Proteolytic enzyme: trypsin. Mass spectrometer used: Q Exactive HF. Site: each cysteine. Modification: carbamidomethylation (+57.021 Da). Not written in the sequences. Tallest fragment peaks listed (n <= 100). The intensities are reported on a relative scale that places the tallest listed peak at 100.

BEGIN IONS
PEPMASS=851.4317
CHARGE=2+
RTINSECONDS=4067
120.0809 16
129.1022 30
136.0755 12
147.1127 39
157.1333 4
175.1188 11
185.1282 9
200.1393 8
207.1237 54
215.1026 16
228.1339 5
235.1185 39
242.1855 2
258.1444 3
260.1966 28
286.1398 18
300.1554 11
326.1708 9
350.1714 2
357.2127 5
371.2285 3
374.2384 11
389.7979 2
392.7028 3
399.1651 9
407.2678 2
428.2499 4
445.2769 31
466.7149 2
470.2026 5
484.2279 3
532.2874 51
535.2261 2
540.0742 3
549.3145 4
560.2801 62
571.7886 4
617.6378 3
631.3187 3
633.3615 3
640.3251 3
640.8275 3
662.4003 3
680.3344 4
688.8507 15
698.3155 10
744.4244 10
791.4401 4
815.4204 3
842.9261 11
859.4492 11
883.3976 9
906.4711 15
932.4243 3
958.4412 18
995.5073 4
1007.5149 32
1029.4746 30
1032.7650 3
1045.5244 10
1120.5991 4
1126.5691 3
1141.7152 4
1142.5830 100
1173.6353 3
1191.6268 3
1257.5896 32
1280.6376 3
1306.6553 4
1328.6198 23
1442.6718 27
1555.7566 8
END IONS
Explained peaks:
| m/z | ion |
|---|---|
| 560.2801 | b5 |
| 207.1237 | int. PH-CO |
| 532.2874 | a5 |
| 147.1127 | y1 |
| 235.1185 | int. PH |
| 1257.5896 | b11 |
| 445.2769 | y4 |
| 1029.4746 | b9 |
| 129.1022 | y1-H2O |
| 260.1966 | y2 |
| 1442.6718 | b13 |
| 1328.6198 | b12 |
| 958.4412 | b8 |
| 688.8507 | y12^2 |
| 300.1554 | int. DAL |
| 374.2384 | y3 |
| 842.9261 | p-NH3^2 |
| 859.4492 | y8 |
| 744.4244 | y7 |
| 698.3155 | int. PWDALD |
| 1045.5244 | y9 |
| 326.1708 | b3 |
| 185.1282 | int. AL |
| 399.1651 | int. PWD |
| 1555.7566 | b14 |
| 200.1393 | int. NL-CO |
| 228.1339 | int. NL |
| 357.2127 | y3-NH3 |
| 470.2026 | int. PWDA |
| 680.3344 | y12-NH3^2 |
| 157.1333 | int. AL-CO |
| 571.7886 | b10^2 |
| 428.2499 | y4-NH3 |
| 640.8275 | y11^2 iso1 |
| 631.3187 | y11-H2O^2 |
| 640.3251 | y11^2 |
| 242.1855 | y2-H2O |
Candidate peptides:
* [Gln->pyro-Glu]-QLTPHPWDALDANLK, probability 99%
Elemental formula: C78H116N20O23 | Calculated monoisotopic mass: 1700.8522 Da | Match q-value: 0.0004 | Neutral mass: 1700.849 Da | Order taken from the database: Q1-T3